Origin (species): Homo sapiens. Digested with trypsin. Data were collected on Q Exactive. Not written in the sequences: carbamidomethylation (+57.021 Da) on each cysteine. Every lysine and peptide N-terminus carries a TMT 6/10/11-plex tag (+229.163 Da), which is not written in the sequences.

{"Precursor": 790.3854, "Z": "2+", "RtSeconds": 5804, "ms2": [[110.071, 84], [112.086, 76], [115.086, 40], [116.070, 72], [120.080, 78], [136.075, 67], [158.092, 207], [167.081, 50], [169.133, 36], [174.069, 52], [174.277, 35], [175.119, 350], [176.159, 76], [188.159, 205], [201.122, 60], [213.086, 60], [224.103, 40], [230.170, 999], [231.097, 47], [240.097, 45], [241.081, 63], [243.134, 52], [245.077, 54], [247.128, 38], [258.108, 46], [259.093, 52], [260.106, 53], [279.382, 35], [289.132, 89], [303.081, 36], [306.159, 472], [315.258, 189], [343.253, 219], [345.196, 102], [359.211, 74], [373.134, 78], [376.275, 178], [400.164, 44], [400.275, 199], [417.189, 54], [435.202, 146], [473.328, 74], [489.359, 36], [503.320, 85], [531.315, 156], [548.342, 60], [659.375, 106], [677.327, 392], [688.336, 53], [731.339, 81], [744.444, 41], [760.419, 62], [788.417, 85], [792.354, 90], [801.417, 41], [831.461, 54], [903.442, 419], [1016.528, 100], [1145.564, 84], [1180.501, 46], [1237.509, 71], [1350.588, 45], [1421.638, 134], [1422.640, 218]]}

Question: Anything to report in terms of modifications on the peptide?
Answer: Nope.

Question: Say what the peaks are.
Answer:
230.170 tag ion
306.159 y2
903.442 b6
677.327 y5
175.119 y1
343.253 b1
158.092 y1-NH3
400.275 b2
315.258 a1
531.315 b3
435.202 y3
659.375 b4
1016.528 b7
792.354 y6
289.132 y2-NH3
788.417 b5
503.320 a3
1145.564 b8
373.134 int(QED)
112.086 R-NH3 immonium
1237.509 y10
241.081 int(EE-H2O)
760.419 a5
245.077 int(ED)
417.189 y3-H2O
260.106 int(MQ)
259.093 int(EE)
243.134 int(LE)
231.097 int(EE-CO)
258.108 int(QE)
1180.501 y9
240.097 int(QE-H2O)

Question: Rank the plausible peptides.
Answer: LGMQEDLEEMR, probability 99%

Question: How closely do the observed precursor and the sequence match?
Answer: The expected m/z is 790.3865, making the error -1.4 ppm.

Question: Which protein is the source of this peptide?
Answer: Protein SPT2 homolog (SPTY2D1, Q68D10), residues 658 to 668.

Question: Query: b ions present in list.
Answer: b1, b2, b3, b4, b5, b6, b7 and b8.